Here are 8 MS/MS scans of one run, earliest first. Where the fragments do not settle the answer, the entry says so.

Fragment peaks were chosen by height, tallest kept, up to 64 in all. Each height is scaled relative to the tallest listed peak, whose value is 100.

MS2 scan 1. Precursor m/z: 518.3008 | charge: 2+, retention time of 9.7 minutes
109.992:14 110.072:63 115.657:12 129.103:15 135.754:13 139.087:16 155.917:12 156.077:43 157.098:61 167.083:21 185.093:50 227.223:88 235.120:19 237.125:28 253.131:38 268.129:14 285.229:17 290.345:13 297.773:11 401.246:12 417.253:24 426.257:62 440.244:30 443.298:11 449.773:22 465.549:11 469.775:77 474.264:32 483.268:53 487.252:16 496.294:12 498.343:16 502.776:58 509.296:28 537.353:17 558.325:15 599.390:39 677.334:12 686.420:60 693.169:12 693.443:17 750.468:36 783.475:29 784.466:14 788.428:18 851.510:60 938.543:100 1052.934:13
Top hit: no reliable match

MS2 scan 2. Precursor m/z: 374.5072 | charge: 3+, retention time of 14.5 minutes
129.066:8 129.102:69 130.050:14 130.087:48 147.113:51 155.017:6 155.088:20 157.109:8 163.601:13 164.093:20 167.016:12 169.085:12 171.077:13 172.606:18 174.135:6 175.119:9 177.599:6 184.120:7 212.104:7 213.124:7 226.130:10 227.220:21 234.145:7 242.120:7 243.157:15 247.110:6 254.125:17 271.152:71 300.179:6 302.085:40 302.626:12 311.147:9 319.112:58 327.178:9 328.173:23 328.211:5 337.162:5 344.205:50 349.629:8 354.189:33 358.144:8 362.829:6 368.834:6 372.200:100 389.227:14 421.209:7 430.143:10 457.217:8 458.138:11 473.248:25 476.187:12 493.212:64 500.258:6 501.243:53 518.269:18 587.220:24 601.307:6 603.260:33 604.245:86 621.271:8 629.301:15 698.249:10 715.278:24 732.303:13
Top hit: unidentified

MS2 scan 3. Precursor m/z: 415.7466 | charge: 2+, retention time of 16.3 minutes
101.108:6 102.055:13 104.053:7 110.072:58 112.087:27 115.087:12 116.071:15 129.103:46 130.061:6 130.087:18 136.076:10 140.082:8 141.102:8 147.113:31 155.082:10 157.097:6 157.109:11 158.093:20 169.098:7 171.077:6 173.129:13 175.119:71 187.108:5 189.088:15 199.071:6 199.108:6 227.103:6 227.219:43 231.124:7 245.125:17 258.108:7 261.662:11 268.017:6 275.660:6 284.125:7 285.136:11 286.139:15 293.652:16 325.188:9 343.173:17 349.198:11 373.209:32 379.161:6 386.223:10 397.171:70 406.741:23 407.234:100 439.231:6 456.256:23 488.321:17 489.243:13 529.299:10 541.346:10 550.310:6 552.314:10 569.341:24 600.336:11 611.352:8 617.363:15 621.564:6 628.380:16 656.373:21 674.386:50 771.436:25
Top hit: RGEILSR
Confidence in the match: moderate
Competing matches: RDALLSR - very weak
Another sequence also explains some of the peaks.
Marked peaks for the leading candidate: 102.055 = imm E; 112.087 = imm R-NH3; 157.109 = y1-H2O; 158.093 = y1-NH3; 175.119 = y1; 245.125 = y2-NH3; 343.173 = b3; 406.741 = parent-H2O²⁺; 407.234 = parent-NH3²⁺; 439.231 = b4-NH3; 456.256 = b4; 488.321 = y4; 541.346 = a5; 552.314 = b5-NH3; 569.341 = b5; 600.336 = y5-NH3; 617.363 = y5; 628.380 = a6; 656.373 = b6; 674.386 = y6

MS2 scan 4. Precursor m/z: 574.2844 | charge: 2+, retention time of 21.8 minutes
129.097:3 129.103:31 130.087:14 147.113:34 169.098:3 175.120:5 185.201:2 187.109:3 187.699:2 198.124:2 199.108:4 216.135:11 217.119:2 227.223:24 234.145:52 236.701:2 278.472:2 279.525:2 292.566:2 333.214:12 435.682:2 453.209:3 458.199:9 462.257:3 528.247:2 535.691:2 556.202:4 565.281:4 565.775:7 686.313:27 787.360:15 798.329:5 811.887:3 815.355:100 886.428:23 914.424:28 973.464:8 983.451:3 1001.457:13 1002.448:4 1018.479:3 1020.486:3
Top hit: RGEDDLEVSK
Confidence in the match: strong
Backbone bonds with an ion: 5 of 9; Organism: Danio rerio
Marked peaks: 129.103 = y1-H2O; 130.087 = y1-NH3; 147.113 = y1; 169.098 = internal VS-H2O; 187.109 = internal VS; 216.135 = y2-H2O; 217.119 = y2-NH3; 234.145 = y2; 333.214 = y3; 458.199 = b4; 462.257 = y4; 556.202 = b5-NH3; 565.281 = parent-H2O²⁺; 565.775 = parent-NH3²⁺; 686.313 = b6; 787.360 = a7; 798.329 = b7-NH3; 815.355 = b7; 886.428 = a8; 914.424 = b8; 973.464 = a9; 983.451 = b9-H2O; 1001.457 = b9

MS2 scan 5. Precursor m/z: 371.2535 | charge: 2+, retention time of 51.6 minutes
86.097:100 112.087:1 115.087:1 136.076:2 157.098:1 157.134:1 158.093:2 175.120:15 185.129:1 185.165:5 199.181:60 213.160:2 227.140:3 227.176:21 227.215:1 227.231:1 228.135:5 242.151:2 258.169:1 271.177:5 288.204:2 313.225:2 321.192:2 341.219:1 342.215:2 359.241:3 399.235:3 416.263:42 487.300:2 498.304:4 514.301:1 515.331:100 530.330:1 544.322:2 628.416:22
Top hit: LLVGALR
Confidence in the match: very strong
Backbone bonds with an ion: 6 of 6; Organism: Danio rerio
Marked peaks: 86.097 = imm L/I; 112.087 = imm R-NH3; 157.098 = internal VG; 157.134 = internal AL-CO; 158.093 = y1-NH3; 175.120 = y1; 185.129 = internal AL; 185.165 = internal LV-CO; 199.181 = a2; 213.160 = internal LV; 227.176 = b2; 228.135 = internal VGA; 242.151 = internal GAL; 258.169 = y5²⁺; 271.177 = y2-NH3; 288.204 = y2; 341.219 = internal LVGA; 342.215 = y3-NH3; 359.241 = y3; 399.235 = y4-NH3; 416.263 = y4; 498.304 = y5-NH3; 515.331 = y5; 628.416 = y6

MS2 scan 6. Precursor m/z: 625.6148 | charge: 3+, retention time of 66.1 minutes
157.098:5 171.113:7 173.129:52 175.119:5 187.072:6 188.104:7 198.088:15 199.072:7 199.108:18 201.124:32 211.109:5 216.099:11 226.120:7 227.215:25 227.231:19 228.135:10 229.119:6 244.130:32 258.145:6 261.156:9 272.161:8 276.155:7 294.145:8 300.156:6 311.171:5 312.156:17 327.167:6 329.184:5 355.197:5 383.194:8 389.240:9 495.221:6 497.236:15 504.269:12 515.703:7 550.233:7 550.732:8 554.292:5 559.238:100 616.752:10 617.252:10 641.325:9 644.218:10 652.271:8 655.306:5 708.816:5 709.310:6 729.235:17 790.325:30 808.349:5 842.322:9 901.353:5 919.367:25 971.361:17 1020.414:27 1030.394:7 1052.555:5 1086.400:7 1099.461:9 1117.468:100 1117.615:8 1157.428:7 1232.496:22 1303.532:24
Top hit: no confident match

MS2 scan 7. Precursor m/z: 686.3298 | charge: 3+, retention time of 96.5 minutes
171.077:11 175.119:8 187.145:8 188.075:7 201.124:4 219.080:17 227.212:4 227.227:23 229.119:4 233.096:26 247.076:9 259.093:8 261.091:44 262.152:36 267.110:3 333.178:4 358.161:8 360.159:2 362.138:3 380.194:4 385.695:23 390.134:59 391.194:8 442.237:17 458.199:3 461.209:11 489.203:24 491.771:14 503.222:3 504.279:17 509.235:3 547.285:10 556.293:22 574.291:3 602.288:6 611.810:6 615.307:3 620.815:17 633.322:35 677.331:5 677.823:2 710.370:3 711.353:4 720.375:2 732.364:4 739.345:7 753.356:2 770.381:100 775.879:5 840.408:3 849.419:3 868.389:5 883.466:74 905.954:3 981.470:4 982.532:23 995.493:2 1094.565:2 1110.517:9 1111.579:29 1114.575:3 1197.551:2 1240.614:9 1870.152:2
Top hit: DMLFSPDHQYIYTLADK
Confidence in the match: moderate
Marked peaks: 219.080 = a2; 247.076 = b2; 333.178 = y3; 360.159 = b3; 710.370 = y6; 732.364 = y12²⁺; 775.879 = y13²⁺; 840.408 = y14-H2O²⁺; 849.419 = y14²⁺; 905.954 = y15²⁺; 1114.575 = y9

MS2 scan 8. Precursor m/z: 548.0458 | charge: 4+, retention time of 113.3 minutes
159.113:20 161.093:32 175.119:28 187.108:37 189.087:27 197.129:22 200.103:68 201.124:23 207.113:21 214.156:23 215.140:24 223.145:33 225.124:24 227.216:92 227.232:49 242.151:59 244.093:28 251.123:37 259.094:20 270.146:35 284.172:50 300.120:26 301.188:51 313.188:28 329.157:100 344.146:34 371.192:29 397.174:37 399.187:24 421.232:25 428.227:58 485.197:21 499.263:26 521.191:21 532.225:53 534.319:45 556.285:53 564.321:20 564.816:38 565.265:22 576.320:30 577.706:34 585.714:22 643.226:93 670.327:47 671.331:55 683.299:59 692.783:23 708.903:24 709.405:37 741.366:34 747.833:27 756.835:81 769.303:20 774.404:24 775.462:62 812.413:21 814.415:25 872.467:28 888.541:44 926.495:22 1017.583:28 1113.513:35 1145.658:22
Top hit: TSVEDLQSALQELLQLHHK
Confidence in the match: very strong
Backbone bonds with an ion: 10 of 18; Organism: Danio rerio
Marked peaks: 161.093 = a2; 189.087 = b2; 270.146 = b3-H2O; 284.172 = y2; 313.188 = internal ALQ; 344.146 = internal VED; 371.192 = internal LQE; 399.187 = b4-H2O; 421.232 = y3; 532.225 = b5; 534.319 = y4; 564.321 = y9-H2O²⁺; 564.816 = y9-NH3²⁺; 708.903 = y12²⁺; 709.405 = y12²⁺ isotope; 775.462 = y6; 888.541 = y7; 1017.583 = y8; 1145.658 = y9
Likely interfering peptide: RGDVAGNAQQDPPSDVSSFIAQIIM(+15.99)LNHPGK, charge 6, m/z 547.28; its peaks: 301.188 = y3; 329.157 = b3; 428.227 = b4; 499.263 = b5; 556.285 = b6; 670.327 = b7; 741.366 = b8; 812.413 = y7

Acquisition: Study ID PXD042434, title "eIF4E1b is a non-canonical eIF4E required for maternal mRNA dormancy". The sample derives from Danio rerio. Proteins were digested with trypsin. Fragmentation type: HCD.